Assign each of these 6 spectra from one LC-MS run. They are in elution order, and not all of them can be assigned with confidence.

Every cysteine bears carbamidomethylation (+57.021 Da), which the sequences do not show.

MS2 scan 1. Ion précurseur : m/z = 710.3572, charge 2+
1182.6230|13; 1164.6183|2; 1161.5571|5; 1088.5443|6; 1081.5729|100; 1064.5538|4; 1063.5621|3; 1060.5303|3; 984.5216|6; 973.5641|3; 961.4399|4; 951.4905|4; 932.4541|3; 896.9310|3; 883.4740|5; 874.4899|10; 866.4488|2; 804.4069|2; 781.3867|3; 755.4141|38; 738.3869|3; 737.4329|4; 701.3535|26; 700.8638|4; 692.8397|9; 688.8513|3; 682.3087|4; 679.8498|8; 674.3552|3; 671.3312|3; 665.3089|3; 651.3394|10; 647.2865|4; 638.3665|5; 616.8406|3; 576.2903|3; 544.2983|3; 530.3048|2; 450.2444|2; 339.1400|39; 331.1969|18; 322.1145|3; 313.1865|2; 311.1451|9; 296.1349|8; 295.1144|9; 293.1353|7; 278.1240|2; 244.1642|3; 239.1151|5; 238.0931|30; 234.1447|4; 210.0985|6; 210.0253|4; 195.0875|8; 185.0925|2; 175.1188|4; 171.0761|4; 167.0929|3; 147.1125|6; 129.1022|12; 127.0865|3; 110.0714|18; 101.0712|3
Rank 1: [+43.0058]-GHTPTQPGALNQR (very high, 99%)
Peak identities: 175.1188 y1; 530.3048 y4; 755.4141 y7; 883.4740 y8; 984.5216 y9; 1081.5729 y10; 1182.6230 y11; 238.0931 b2; 339.1400 b3; 738.3869 y7-NH3; 866.4488 y8-NH3; 1063.5621 y10-H2O; 1064.5538 y10-NH3; 1164.6183 y11-H2O; 651.3394 y12-H2O^2; 647.2865 b6-H2O; 210.0985 a2; 311.1451 a3; 701.3535 precursor-H2O^2; 239.1151 HT internal; 101.0712 imm. Q; 110.0714 imm. H

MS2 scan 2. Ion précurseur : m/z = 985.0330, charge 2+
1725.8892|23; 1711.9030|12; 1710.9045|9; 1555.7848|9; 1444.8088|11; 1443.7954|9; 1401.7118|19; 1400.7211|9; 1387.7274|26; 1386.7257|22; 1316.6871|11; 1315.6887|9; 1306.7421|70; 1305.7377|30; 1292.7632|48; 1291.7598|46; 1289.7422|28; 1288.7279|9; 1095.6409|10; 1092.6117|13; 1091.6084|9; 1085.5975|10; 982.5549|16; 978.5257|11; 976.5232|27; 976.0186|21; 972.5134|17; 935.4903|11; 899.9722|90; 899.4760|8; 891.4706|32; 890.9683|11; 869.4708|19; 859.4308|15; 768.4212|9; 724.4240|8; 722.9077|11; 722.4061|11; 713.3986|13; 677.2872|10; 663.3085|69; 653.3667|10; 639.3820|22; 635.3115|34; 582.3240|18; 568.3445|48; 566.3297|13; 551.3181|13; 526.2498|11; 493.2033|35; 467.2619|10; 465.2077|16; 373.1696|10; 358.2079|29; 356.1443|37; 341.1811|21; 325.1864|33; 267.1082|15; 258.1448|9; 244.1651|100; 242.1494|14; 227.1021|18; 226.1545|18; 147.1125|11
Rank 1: VAPEEHPILLTEAPLN[+0.9840]PK (low, 60%) / VAPEEHPILLTEAPLNPK picked at isotope +1 (very low, 30%)
Peak identities (top candidate): 147.1125 y1; 244.1651 y2; 1306.7421 y12; 1443.7954 y13; 722.4061 y13^2; 899.9722 y16^2; 935.4903 y17^2; 526.2498 b5; 663.3085 b6; 1400.7211 b13; 1725.8892 b16; 226.1545 y2-H2O; 341.1811 y3-H2O; 1288.7279 y12-H2O; 1289.7422 y12-NH3; 713.3986 y13-H2O^2; 890.9683 y16-H2O^2; 891.4706 y16-NH3^2; 635.3115 a6; 976.0186 precursor-H2O^2; 976.5232 precursor-NH3^2; 356.1443 PEE internal; 722.9077 y13^2 isotope; 1444.8088 y13 isotope

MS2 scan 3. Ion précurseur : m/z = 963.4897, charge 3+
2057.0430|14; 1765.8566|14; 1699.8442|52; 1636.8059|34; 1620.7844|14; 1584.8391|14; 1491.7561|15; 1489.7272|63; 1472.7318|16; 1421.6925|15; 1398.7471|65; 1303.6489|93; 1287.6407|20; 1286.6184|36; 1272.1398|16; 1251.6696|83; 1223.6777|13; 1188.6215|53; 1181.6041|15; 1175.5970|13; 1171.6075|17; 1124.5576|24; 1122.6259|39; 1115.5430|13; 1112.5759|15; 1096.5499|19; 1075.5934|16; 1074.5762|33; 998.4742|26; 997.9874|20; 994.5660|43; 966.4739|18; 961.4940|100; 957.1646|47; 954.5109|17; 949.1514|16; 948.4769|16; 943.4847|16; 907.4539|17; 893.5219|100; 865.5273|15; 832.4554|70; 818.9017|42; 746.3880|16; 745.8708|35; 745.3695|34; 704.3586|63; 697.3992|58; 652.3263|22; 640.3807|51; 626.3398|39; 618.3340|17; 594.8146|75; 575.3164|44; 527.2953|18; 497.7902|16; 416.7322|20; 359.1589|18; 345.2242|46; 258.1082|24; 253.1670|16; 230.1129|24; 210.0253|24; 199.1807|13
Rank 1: LREQLGPVTQEFWDNLEKETEGLR picked at isotope +1 (high, 90%)
Peak identities: 345.2242 y3; 575.3164 y5; 704.3586 y6; 832.4554 y7; 416.7322 y7^2; 961.4940 y8; 1074.5762 y9; 1188.6215 y10; 594.8146 y10^2; 1303.6489 y11; 652.3263 y11^2; 1489.7272 y12; 745.3695 y12^2; 1636.8059 y13; 818.9017 y13^2; 1765.8566 y14; 997.9874 y16^2; 1124.5576 y19^2; 527.2953 b4; 640.3807 b5; 697.3992 b6; 893.5219 b8; 994.5660 b9; 497.7902 b9^2; 1122.6259 b10; 1251.6696 b11; 626.3398 b11^2; 1398.7471 b12; 1584.8391 b13; 1699.8442 b14; 907.4539 b15^2; 1272.1398 b21^2; 943.4847 y8-H2O; 1171.6075 y10-NH3; 1286.6184 y11-NH3; 1115.5430 y19-H2O^2; 253.1670 b2-NH3; 865.5273 a8; 1223.6777 a11; 957.1646 precursor-H2O^3; 230.1129 TQ internal; 258.1082 EQ internal; 359.1589 TQE internal; 745.8708 y12^2 isotope

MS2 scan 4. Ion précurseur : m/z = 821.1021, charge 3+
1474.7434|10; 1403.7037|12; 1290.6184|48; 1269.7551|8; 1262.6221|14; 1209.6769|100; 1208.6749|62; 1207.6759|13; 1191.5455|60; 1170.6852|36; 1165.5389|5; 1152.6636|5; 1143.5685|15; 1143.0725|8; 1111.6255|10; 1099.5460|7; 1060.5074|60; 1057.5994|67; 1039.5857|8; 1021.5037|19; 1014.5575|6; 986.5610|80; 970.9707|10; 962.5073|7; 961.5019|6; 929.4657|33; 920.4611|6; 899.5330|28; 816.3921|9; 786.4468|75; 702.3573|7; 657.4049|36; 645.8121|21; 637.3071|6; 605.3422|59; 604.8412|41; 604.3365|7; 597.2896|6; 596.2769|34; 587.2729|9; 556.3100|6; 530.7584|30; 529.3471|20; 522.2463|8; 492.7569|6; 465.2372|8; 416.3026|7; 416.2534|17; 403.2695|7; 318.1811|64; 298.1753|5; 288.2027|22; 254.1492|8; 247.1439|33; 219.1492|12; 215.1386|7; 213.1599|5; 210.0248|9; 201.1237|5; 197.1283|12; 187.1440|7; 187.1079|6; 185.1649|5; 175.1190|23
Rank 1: NTVSREELMMVLASLEQLQIR picked at isotope +1 (high, 90%)
Peak identities: 175.1190 y1; 288.2027 y2; 529.3471 y4; 657.4049 y5; 786.4468 y6; 899.5330 y7; 986.5610 y8; 1057.5994 y9; 1170.6852 y10; 1269.7551 y11; 816.3921 b7; 929.4657 b8; 465.2372 b8^2; 1060.5074 b9; 530.7584 b9^2; 1191.5455 b10; 596.2769 b10^2; 1290.6184 b11; 645.8121 b11^2; 1403.7037 b12; 702.3573 b12^2; 1474.7434 b13; 1039.5857 y9-H2O; 1152.6636 y10-H2O; 522.2463 b9-NH3^2; 587.2729 b10-H2O^2; 637.3071 b11-NH3^2; 1262.6221 a11; 185.1649 VL-CO internal; 187.1079 VS internal; 201.1237 TV internal; 213.1599 VL internal

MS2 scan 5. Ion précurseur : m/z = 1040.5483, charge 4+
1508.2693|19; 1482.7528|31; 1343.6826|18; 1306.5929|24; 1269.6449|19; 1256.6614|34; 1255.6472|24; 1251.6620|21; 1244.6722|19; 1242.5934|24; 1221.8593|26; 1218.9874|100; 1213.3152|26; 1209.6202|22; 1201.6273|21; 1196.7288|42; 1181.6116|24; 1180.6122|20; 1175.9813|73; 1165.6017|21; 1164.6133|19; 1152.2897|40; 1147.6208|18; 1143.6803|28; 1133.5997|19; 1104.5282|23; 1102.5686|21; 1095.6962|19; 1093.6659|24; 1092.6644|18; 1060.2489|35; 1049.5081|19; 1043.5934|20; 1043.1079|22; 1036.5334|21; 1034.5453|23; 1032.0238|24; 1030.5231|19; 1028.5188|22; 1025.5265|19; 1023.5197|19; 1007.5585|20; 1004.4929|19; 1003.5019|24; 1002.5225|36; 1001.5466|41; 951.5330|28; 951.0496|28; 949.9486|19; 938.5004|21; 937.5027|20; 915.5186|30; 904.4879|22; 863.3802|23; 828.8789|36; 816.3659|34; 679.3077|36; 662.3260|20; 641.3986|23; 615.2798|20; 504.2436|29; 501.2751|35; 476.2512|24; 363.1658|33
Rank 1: AGDFLEANYMNLQRSYTVAIAGYALAQMGRLKGPLLNK picked at isotope +1 (low, 55%)
Peak identities: 641.3986 y6; 1095.6962 y10; 915.5186 y17^2; 951.0496 y18^2; 1043.1079 y20^2; 1152.2897 y31^3; 1175.9813 y32^3; 1218.9874 y33^3; 1256.6614 y34^3; 504.2436 b5; 615.2798 b6-H2O; 476.2512 a5; 363.1658 AGYA internal

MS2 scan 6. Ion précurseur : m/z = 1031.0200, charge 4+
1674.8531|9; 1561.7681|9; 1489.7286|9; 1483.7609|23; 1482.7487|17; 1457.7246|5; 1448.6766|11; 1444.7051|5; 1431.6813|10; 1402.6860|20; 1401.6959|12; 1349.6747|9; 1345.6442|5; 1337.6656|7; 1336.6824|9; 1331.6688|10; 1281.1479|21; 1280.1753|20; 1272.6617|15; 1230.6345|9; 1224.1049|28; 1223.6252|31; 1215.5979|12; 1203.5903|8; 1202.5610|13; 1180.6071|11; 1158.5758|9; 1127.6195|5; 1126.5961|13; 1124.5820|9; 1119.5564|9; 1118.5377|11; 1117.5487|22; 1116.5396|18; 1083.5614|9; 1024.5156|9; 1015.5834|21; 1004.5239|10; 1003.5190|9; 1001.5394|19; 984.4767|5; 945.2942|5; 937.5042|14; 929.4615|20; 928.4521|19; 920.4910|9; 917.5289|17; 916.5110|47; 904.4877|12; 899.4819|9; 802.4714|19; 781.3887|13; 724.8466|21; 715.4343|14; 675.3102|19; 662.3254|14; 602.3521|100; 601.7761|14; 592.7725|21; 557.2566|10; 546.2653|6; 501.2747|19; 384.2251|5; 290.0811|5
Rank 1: NNNEKDMALTAFVLISLQEAKDICEEQVNSLPGSITK picked at isotope +1 (moderate, 70%) / NNNEKDMALTAFVLISLQEAKDICEEQ[+0.9840]VNSLPGSITK (very low, 20%)
Peak identities (top candidate): 602.3521 y6; 715.4343 y7; 802.4714 y8; 916.5110 y9; 1015.5834 y10; 1272.6617 y12; 1401.6959 y13; 1336.6824 y24^2; 1202.5610 b11; 601.7761 b11^2; 675.3102 b12^2; 1448.6766 b13; 724.8466 b13^2; 1561.7681 b14; 781.3887 b14^2; 1674.8531 b15; 1223.6252 b22^2; 1280.1753 b23^2; 899.4819 y9-NH3; 1126.5961 y11-NH3; 557.2566 b10-H2O^2; 592.7725 b11-H2O^2; 1431.6813 b13-NH3; 929.4615 b17-NH3^2; 290.0811 CE internal

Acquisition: The sample derives from Homo sapiens. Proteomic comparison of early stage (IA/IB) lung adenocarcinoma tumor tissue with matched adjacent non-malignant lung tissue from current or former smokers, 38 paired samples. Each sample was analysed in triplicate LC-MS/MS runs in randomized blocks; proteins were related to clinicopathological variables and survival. The sample: material: lung tissue; clinical group: adjacent non-malignant lung tissue; method: nanoLC-MS/MS, Q Exactive Plus, data-dependent, label-free. Protease: trypsin. Frag. method: HCD.